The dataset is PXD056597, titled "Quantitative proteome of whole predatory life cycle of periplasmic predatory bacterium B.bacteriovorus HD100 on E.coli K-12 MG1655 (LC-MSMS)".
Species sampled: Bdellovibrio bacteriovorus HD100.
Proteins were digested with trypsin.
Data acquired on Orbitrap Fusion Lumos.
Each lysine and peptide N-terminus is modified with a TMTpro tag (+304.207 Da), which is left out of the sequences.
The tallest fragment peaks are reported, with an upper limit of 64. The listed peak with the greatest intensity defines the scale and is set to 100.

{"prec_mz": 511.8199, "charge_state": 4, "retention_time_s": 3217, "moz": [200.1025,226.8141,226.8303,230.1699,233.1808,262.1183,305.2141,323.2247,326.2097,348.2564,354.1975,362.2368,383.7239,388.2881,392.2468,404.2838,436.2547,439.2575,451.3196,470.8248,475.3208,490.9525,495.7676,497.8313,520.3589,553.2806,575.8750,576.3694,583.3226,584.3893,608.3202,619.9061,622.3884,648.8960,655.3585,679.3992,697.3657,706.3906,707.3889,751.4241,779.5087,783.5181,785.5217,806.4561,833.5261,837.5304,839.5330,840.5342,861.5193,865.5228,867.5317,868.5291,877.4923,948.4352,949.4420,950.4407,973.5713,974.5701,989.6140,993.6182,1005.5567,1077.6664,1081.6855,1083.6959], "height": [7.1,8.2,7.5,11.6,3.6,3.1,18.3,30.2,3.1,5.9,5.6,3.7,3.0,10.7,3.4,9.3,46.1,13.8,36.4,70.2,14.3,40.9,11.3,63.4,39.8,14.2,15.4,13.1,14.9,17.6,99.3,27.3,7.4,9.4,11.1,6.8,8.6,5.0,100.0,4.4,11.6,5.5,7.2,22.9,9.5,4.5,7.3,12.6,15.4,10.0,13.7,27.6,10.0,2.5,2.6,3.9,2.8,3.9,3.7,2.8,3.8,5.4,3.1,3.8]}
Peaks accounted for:
y1 +K 451.32
y3(2+) +GK 470.82
y4(2+) +V 520.36
y5(2+) +Q 584.39
y6(2+) +A 619.91
b1 +S 392.25
b3 +TD 608.32
b4 +V 707.39
b5 +V 806.46
b6 +A 877.49
b7 +Q 1005.56
y5-NH3(2+) 575.88
internal AQ 200.10
tag ion 305.21
Top hit: STDVVAQVGKK
How sure: 99%
Elemental formula: C72[13C]21H161N17[15N]6O26
Precursor mass error: -0.2 ppm
Intensity explained: 46%
Bonds covered: 8 of 10
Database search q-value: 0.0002
Organism: Bdellovibrio bacteriovorus
Precursor neutral mass: 2043.250 Da